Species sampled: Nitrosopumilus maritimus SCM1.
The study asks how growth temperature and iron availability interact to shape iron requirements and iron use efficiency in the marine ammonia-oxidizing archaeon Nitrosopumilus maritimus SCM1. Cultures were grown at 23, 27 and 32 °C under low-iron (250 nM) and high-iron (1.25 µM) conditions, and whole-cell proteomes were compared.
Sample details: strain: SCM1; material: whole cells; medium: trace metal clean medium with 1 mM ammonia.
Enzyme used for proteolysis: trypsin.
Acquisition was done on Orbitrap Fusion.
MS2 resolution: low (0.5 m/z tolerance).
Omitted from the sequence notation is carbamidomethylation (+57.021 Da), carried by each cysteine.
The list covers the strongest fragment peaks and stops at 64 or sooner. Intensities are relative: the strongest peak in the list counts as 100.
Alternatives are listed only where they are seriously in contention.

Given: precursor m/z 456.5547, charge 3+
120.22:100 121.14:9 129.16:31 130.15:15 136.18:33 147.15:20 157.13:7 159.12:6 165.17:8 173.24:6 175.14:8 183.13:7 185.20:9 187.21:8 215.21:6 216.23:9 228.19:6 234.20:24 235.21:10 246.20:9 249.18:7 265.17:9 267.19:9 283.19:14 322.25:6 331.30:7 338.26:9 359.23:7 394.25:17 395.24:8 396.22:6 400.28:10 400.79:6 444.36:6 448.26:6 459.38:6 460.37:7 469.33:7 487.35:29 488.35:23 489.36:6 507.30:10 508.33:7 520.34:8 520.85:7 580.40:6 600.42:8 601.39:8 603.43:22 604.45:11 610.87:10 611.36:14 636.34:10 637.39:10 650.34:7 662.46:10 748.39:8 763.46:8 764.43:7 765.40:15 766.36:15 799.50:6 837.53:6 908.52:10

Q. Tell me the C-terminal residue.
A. Lysine, i.e. K.

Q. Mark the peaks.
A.
- 120.22: immonium F
- 136.18: immonium Y
- 129.16: y(1)-18
- 234.20: y(2)
- 147.15: y(1)
- 283.19: a(2)
- 400.28: y(7)(2+)
- 610.87: y(10)(2+)
- 662.46: y(6)
- 908.52: b(7)
- 216.23: y(2)-18
- 520.34: y(9)-18(2+)
- 460.37: y(4)
- 799.50: y(7)

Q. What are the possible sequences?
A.
- FYEEHSDILSK	near certain, 99%

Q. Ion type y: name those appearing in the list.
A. y1, y2, y4, y6, y7 and y10.

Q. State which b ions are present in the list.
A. b7.

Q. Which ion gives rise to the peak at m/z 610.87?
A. Peak m/z 610.87 -> y(10)(2+): the last 10 residues (YEEHSDILSK), charge 2+.